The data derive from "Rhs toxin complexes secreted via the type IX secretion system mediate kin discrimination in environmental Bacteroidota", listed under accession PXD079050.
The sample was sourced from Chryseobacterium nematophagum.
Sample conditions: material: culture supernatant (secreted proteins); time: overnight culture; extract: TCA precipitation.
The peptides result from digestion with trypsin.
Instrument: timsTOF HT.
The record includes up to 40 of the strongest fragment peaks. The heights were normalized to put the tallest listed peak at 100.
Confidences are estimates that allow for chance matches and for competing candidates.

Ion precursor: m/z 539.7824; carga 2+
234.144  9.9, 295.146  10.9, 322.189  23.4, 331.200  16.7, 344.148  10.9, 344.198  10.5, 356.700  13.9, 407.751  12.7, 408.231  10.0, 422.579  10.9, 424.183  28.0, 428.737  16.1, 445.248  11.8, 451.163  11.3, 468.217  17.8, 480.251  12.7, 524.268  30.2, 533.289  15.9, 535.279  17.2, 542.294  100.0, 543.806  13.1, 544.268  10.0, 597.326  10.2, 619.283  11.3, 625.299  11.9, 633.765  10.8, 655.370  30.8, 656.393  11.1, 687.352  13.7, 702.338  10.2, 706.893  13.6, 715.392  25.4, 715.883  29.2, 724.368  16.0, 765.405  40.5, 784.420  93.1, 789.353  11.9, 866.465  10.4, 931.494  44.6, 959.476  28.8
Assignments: 234.144 -> y_2, 331.200 -> y_3, 445.248 -> y_4, 542.294 -> y_5, 655.370 -> y_6, 784.420 -> y_7, 931.494 -> y_8, 295.146 -> b_2, 424.183 -> b_3
Top hit: FFELPNPSK
Confidence: confident, 99%
Mods: none
Elemental formula: C52H75N11O14
Monoisotopic mass: 1077.5495 Da
Share of listed intensity explained: 41%
Bonds covered: 7 of 8
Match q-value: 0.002
Measured neutral mass: 1077.550 Da
Order not shown by the fragments: S8-K9